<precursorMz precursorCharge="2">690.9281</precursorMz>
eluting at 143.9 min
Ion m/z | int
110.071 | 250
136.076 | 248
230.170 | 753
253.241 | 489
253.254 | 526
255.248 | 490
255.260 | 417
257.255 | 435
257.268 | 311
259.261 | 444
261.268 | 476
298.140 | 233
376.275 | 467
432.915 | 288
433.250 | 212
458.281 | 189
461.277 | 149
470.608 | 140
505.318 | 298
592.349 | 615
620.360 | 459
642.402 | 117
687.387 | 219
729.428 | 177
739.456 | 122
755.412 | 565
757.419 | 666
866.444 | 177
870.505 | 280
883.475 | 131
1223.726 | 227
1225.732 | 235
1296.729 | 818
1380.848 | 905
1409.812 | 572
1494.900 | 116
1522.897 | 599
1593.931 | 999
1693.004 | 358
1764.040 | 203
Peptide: (tmt)-EGILSYLK(tmt)
Confidence in the match: 0.90
Error: -1.0 ppm | Bonds covered: 3 of 7 | Protein: Nucleoporin NDC1 (MGAL_10B067623, A0A8B6CP56) | Position in protein: 418-425 | Taxon: Mytilus galloprovincialis | Order taken from the database: E1-L4, Y6-L7
Explained peaks: 136.076 is Imm-Y; 230.170 is cleaved tag; 376.275 is y1; 642.402 is b4; 729.428 is b5; 739.456 is y4; 1380.848 is precursor
Probably mixed in: (tmt)-LDTQHK(tmt)DLIAVAIQYSEK(tmt)/4 at m/z 690.65, with 458.281 is b2; 505.318 is y2; 592.349 is y3; 687.387 is b4; 755.412 is y4; 883.475 is y5; 1296.729 is b7; 1409.812 is b8; 1522.897 is b9; 1593.931 is b10; 1693.004 is b11; 1764.040 is b12

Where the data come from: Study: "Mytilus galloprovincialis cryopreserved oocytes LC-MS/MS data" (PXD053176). The biological source of the sample is Mytilus galloprovincialis. Sample details: material: oocytes; multiplexed conditions: seawater control, DMSO 1.5 M, ethylene glycol 1.5 M, each cryoprotectant with flash freezing or monitored slow freezing; fraction: 7. The proteins had been digested by trypsin. Tandem mass spectra were obtained on LTQ Orbitrap Elite.